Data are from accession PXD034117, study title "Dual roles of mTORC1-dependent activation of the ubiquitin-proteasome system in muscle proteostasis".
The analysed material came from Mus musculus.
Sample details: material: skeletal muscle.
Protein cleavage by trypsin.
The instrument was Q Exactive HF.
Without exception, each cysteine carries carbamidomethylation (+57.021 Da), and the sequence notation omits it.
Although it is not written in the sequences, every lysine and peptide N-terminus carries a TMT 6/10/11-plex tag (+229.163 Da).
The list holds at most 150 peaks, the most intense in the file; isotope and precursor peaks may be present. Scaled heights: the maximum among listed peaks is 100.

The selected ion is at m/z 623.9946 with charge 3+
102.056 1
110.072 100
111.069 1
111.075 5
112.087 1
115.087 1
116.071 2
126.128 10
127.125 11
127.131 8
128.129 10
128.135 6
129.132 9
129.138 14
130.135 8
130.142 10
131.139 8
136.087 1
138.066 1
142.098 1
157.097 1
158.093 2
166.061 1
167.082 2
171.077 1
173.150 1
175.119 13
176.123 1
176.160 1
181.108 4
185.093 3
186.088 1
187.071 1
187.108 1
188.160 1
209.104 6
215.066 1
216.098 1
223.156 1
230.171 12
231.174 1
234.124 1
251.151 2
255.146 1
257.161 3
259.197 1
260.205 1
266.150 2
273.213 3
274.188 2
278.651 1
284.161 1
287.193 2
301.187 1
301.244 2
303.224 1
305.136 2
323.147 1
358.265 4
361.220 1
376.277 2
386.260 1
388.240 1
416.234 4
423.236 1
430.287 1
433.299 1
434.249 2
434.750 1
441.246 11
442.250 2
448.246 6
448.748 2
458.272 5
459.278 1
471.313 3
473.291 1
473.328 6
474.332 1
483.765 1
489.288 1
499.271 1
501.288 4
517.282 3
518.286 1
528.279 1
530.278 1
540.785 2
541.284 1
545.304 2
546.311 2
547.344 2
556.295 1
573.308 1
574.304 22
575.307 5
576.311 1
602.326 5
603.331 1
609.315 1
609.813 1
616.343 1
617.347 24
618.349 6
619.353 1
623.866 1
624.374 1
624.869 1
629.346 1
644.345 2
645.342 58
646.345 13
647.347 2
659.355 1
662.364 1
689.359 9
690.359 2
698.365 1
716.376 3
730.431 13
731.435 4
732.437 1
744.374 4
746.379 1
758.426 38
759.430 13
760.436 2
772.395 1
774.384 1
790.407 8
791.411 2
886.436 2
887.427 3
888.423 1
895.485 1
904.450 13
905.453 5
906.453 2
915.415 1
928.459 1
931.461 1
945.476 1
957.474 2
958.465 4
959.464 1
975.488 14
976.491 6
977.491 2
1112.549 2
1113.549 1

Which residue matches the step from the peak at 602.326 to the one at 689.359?
Difference 87.033, in line with serine (S) (residue mass 87.032).

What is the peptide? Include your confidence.
- GETGALHANTSGSPSVR, probability 99%

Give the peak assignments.
E immonium = 102.056 | H immonium = 110.072 | H immonium isotope = 111.075 | R-NH3 immonium = 112.087 | tag reporter = 126.128 | tag reporter = 127.125 | tag reporter = 127.131 | tag reporter = 128.129 | tag reporter = 128.135 | tag reporter = 129.132 | tag reporter = 129.138 | tag reporter = 130.135 | tag reporter = 130.142 | tag reporter = 131.139 | int SP-CO = 157.097 | y1-NH3 = 158.093 | int SP-H2O = 167.082 | y1 = 175.119 | y1 isotope = 176.123 | int HA-CO = 181.108 | int SP = 185.093 | int AN = 186.088 | int SV = 187.108 | int HA = 209.104 | int NT = 216.098 | int LH-CO = 223.156 | whole tag = 230.171 | whole tag isotope = 231.174 | int LH = 251.151 | y2-NH3 = 257.161 | a1 = 259.197 | int PSV-H2O = 266.150 | y2 = 274.188 | int PSV = 284.161 | b1 = 287.193 | int HAN = 323.147 | y3 = 361.220 | a2 = 388.240 | b2 = 416.234 | y4-NH3 = 441.246 | y4-NH3 isotope = 442.250 | b7++ = 448.246 | b7++ isotope = 448.748 | y4 = 458.272 | y4 isotope = 459.278 | b8++ = 483.765 | a3 = 489.288 | b3-H2O = 499.271 | b3 = 517.282 | b3 isotope = 518.286 | y5-NH3 = 528.279 | b9++ = 540.785 | b9++ isotope = 541.284 | y5 = 545.304 | a4 = 546.311 | b4-H2O = 556.295 | b4 = 574.304 | b4 isotope = 575.307 | b4 2nd isotope = 576.311 | y6 = 602.326 | y6 isotope = 603.331 | a5 = 617.347 | a5 isotope = 618.349 | a5 2nd isotope = 619.353 | b5 = 645.342 | b5 isotope = 646.345 | b5 2nd isotope = 647.347 | y7 = 689.359 | y7 isotope = 690.359 | a6 = 730.431 | a6 isotope = 731.435 | a6 2nd isotope = 732.437 | b14-H2O++ = 746.379 | b6 = 758.426 | b6 isotope = 759.430 | b6 2nd isotope = 760.436 | y8-H2O = 772.395 | y8 = 790.407 | y8 isotope = 791.411 | y9-H2O = 886.436 | y9-NH3 = 887.427 | y9-NH3 isotope = 888.423 | b7 = 895.485 | y9 = 904.450 | y9 isotope = 905.453 | y9 2nd isotope = 906.453 | y10-H2O = 957.474 | y10-NH3 = 958.465 | y10-NH3 isotope = 959.464 | y10 = 975.488 | y10 isotope = 976.491 | y10 2nd isotope = 977.491 | y11 = 1112.549 | y11 isotope = 1113.549